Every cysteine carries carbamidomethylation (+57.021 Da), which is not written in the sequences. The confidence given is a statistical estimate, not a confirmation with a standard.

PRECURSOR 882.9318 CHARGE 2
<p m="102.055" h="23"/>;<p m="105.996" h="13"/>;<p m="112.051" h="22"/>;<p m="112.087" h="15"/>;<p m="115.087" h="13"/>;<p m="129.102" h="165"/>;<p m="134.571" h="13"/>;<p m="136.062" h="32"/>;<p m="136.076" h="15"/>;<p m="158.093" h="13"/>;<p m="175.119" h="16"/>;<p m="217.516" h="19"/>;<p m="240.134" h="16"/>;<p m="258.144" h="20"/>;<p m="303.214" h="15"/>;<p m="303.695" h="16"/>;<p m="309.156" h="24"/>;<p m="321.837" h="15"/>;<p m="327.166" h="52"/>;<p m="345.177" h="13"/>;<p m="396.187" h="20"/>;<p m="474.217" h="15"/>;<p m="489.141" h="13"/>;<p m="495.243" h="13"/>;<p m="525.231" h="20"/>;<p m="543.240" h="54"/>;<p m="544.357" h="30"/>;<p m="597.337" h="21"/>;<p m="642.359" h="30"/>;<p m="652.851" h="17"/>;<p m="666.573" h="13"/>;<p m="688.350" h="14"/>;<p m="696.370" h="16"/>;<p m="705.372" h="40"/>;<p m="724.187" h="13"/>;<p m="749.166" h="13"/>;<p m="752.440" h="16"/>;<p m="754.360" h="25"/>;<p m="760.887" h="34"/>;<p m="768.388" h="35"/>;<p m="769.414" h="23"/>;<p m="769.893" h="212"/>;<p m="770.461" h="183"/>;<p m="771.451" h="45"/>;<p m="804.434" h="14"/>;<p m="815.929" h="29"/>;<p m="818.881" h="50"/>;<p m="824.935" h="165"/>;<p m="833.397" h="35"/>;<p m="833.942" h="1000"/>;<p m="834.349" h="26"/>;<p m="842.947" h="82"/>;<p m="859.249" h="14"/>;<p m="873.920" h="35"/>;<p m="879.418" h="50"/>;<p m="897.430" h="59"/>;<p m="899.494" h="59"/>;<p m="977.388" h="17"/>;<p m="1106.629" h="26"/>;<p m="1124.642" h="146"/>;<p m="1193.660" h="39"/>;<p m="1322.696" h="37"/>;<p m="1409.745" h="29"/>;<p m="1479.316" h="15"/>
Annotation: 303.214 [y2]; 544.357 [y4]; 899.494 [y7]; 1124.642 [y9]; 754.360 [y12++]; 258.144 [b2]; 345.177 [b3]; 474.217 [b4]; 129.102 [y1-H2O]; 752.440 [y6-H2O]; 1106.629 [y9-H2O]; 1193.660 [y10-H3PO4]; 597.337 [y10-H3PO4++]; 1322.696 [y11-H3PO4]; 1409.745 [y12-H3PO4]; 705.372 [y12-H3PO4++]; 769.414 [y13-H3PO4++]; 240.134 [b2-H2O]; 327.166 [b3-H2O]; 543.240 [b5-H3PO4]; 768.388 [b7-H3PO4]; 897.430 [b8-H3PO4]; 760.887 [b13-H3PO4++]; 102.055 [a1]; 833.942 [parent-H3PO4++]; 873.920 [parent-H2O++]; 112.087 [imm. R-NH3]
Proposed sequence: [Acetyl]-SKSES[Phospho]PKEPEQLRK, probability 0.99
Calculated mass: 1763.8455 Da | Precursor error: +2.0 ppm | Matched intensity: 61% | Bonds covered: 7 of 13 | Stretches of unproven order: S1-K2, P6-K7, E8-E10, Q11-L12, R13-K14

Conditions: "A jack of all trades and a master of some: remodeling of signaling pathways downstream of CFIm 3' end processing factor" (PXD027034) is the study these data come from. Taxon: Homo sapiens. Experimental condition: material: cultured cells (cell line). Spectrometer: Q Exactive HF.